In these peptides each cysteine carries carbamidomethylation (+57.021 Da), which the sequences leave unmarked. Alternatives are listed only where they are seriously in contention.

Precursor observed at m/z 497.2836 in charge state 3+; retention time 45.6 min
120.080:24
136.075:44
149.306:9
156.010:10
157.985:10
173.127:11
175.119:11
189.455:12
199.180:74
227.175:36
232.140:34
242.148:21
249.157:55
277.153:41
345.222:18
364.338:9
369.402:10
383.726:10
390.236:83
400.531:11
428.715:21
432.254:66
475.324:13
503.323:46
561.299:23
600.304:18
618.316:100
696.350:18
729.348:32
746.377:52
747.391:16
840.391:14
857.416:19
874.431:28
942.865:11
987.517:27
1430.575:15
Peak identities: 618.32 -> y6, 390.24 -> b3, 199.18 -> a2, 432.25 -> y4, 249.16 -> internal IY-CO, 746.38 -> y7, 503.32 -> b4, 136.08 -> immonium Y, 277.15 -> internal IY, 227.18 -> b2, 232.14 -> y2, 729.35 -> y7-NH3, 874.43 -> y8, 987.52 -> y9, 561.30 -> y5, 428.72 -> y8-H2O^2, 242.15 -> internal IQ, 857.42 -> y8-NH3, 345.22 -> y3, 600.30 -> y6-H2O, 475.32 -> a4, 175.12 -> y1
Candidates, best first: {"LIYIIQQGESIGR": "99%"}
PTMs: none
Molecular formula: C67H112N18O20
Error: -0.7 ppm
Bond coverage: 11 of 12
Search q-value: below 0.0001
From protein: Probable coatomer subunit gamma (copg-1, Q22498)
Precursor neutral mass: 1488.829 Da
Order taken from the database: none

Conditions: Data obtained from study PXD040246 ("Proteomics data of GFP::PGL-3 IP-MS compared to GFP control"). The origin of the sample is Caenorhabditis elegans. Sample conditions: material: embryos; treatment: heat stress (26 °C); extract: GFP-Trap immunoprecipitation. Digestion enzyme: trypsin. Which instrument and fragmentation? Orbitrap Exploris 480 and HCD.